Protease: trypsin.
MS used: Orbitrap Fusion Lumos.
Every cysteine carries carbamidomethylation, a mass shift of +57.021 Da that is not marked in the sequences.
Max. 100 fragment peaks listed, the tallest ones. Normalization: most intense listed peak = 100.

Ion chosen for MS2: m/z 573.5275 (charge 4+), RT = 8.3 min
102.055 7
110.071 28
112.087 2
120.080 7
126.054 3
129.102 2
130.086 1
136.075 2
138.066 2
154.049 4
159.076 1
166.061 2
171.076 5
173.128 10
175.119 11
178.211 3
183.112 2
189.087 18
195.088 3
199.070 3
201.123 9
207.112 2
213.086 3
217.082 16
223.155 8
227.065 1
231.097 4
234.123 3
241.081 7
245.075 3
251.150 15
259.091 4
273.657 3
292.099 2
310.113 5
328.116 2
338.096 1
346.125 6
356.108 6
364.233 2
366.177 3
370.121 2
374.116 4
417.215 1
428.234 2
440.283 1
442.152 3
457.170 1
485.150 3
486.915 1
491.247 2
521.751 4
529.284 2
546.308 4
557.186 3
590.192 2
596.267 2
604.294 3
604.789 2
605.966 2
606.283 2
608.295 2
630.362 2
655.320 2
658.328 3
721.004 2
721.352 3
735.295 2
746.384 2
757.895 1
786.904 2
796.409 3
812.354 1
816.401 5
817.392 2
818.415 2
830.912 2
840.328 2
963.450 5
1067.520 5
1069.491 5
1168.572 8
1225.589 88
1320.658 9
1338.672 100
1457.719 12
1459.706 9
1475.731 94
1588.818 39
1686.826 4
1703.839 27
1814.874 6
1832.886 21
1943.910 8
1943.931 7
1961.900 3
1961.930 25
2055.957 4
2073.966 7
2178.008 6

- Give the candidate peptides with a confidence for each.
  ISEEEDLHLGTSFSAETNRR, high, 99%

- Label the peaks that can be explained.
  102.06,imm(E)
110.07,imm(H)
112.09,imm(R-NH3)
120.08,imm(F)
159.08,int. GT
171.08,int. TS-H2O
173.13,a2
175.12,y1
183.11,b2-H2O
189.09,int. TS
199.07,int. SE-H2O
201.12,b2
213.09,int. ET-H2O
217.08,int. SE
223.16,int. LH-CO
227.07,int. ED-H2O
231.10,int. ET
241.08,int. EE-H2O
245.08,int. ED
251.15,int. LH
259.09,int. EE
273.66,y4++
328.12,int. SEE-H2O
346.13,int. SEE
356.11,int. EED-H2O
364.23,int. LHL
366.18,int. DLH
374.12,int. EED
417.22,y7++
428.23,y3-NH3
529.28,y4-NH3
546.31,y4
604.29,y11-H2O++
604.79,y11-NH3++
658.33,y5-NH3
746.38,y6
816.40,y7-NH3
1067.52,y9
1168.57,y10
1225.59,y11
1320.66,y12-H2O
1338.67,y12
1457.72,y13-H2O
1475.73,y13
1588.82,y14
1686.83,y15-NH3
1703.84,y15
1814.87,y16-H2O
1832.89,y16
1943.93,y17-H2O
1961.93,y17
2178.01,y19

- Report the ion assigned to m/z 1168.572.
  Assignment for m/z 1168.572: y10, i.e. the last 10 residues (TSFSAETNRR), charge 1+.

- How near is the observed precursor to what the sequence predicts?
  Referenced to the computed m/z of 573.5279, the error is -0.7 ppm.

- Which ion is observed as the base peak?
  Assignment for m/z 1338.672: y12, i.e. the last 12 residues (LGTSFSAETNRR), charge 1+.